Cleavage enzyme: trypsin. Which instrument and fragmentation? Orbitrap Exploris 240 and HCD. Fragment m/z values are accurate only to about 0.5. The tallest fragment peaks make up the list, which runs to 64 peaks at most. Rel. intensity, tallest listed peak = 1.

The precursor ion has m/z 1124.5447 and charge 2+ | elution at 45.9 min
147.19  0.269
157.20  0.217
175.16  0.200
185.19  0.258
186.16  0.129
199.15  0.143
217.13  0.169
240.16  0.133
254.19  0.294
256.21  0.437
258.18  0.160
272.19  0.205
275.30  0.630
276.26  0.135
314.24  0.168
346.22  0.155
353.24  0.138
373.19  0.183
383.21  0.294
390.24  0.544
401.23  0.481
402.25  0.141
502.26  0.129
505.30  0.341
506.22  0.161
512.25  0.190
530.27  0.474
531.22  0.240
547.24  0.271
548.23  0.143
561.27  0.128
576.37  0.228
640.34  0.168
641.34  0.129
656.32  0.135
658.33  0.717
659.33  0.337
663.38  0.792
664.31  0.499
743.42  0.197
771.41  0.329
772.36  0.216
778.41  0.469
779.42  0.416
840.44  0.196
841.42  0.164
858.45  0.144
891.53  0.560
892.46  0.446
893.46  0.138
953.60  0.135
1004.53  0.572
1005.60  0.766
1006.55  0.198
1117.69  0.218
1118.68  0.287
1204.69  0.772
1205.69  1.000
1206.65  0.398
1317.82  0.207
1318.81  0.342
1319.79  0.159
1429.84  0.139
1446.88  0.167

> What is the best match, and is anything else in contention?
{"SSVPSSEEQISILLDSADDGAK": 0.99}

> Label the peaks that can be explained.
y3 at 275.30; y4 at 390.24; y5 at 505.30; y6 at 576.37; y7 at 663.38; y8 at 778.41; y9 at 891.53; y10 at 1004.53; y11 at 1117.69; y12 at 1204.69; y13 at 1317.82; b2 at 175.16; y3-NH3 at 258.18; y4-NH3 at 373.19; b2-H2O at 157.20; b3-H2O at 256.21; b4-H2O at 353.24; b7-H2O at 656.32; y1 or a2 at 147.19

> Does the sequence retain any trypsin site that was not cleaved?
No missed cleavages.

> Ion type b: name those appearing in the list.
b2.

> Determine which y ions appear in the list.
y3, y4, y5, y6, y7, y8, y9, y10, y11, y12 and y13.

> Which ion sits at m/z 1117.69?
That's y11 at m/z 1117.69, in other words the last 11 residues (ILLDSADDGAK), charge 1+.